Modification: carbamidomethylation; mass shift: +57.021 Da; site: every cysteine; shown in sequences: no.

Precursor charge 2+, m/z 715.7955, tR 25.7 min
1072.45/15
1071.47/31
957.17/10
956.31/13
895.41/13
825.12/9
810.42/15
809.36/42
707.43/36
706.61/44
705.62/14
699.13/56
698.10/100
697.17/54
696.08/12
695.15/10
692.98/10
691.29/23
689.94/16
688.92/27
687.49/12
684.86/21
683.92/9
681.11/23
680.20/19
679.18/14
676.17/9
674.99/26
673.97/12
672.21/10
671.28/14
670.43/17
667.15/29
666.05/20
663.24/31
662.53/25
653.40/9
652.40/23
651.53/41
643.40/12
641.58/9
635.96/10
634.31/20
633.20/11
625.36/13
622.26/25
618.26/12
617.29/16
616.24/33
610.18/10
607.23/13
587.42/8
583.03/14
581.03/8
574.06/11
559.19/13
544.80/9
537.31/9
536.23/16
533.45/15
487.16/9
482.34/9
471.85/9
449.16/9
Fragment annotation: p-H2O++ at 706.61, y8 at 809.36, y11++ at 616.24, y10 at 1071.47, b6 at 622.26, b7-H2O at 691.29, y5 at 536.23, y8 isotope at 810.42, y10 isotope at 1072.45, y9 at 956.31, b9 at 895.41, y6 at 607.23, y13++ at 687.49, y9 isotope at 957.17, y4 at 449.16
ID: GAACDFSDASNTSK
Conf.: 0.99
Modified residues: only the fixed ones | Chemical formula: C56H87N17O25S | Calculated monoisotopic mass: 1429.5780 Da | Error: -1.1 ppm | Share of listed intensity explained: 25% | Bond coverage: 8 of 13 | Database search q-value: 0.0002

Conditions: Enzymatic digestion was performed using trypsin. Method used for fragmentation: CID. Fragments were measured at unit resolution, so match them within 0.5 m/z.